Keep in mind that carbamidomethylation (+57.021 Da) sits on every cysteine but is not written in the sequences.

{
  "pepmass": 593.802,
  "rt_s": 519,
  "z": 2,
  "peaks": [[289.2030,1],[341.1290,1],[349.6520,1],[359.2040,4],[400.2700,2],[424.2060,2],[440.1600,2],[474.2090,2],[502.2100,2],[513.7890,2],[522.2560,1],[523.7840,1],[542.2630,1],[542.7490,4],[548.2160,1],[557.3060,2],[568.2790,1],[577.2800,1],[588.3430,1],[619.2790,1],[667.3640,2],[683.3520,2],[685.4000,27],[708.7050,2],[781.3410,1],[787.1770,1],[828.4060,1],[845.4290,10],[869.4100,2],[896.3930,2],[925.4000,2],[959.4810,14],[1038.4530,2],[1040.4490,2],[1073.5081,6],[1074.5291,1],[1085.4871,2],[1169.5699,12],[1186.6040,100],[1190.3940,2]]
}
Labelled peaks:
y(3) +PRK 400.2700
y(5) +TS 588.3430
y(6) +P 685.4000
y(7) +C 845.4290
y(8) +N 959.4810
y(9) +N 1073.5081
b(4) 502.2100
y(7)-NH3 828.4060
p 1186.6040
Suggested sequence: LNNCPTSPRK
Reliability: secure, 99%
Elemental formula: C48H83N17O16S
Calculated monoisotopic mass: 1185.5924 Da
Intensity explained: 72%
Backbone bonds with an ion: 6 of 9
Protein match: Large ribosomal subunit protein uL22 (rplV, A5FMZ5)
Location: 24-33

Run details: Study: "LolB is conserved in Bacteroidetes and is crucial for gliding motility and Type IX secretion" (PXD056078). Organism(s): Flavobacterium johnsoniae. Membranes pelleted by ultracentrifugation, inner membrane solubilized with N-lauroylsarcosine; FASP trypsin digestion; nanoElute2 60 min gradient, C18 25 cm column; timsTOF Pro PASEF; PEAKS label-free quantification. The proteins had been digested by trypsin. Source instrument: timsTOF Pro.